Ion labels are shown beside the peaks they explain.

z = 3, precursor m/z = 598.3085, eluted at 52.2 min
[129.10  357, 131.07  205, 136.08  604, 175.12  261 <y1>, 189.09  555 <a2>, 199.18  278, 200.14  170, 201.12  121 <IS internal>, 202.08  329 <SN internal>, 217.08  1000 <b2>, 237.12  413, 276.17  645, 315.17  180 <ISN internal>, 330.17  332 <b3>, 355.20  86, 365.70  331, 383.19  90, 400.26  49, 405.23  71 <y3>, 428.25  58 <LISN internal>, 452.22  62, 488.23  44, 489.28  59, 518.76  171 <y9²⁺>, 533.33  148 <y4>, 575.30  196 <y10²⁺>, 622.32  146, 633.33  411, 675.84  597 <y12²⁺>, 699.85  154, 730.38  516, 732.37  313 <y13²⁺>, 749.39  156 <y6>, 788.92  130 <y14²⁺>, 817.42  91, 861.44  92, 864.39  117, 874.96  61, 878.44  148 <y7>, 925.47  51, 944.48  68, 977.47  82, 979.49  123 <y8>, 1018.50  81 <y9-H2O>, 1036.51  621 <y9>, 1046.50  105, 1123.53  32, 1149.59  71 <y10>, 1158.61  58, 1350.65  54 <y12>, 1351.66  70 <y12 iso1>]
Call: SELISNIGTETDKMVR [0.99]
Molecular formula: C74H129N21O28S | Calculated mass: 1791.9037 Da | Precursor mass error: +0.0 ppm | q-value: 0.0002 | Source protein: Karyopherin beta (PF3D7_0524000, Q8I3M5) | Location: 108-123 | Taxon: Plasmodium falciparum | Precursor neutral mass: 1791.904 Da

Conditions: organism=Plasmodium falciparum 3D7. Conditions of this sample: strain: 3D7. Digested with trypsin. Note that the data were acquired on Q Exactive HF-X with HCD fragmentation.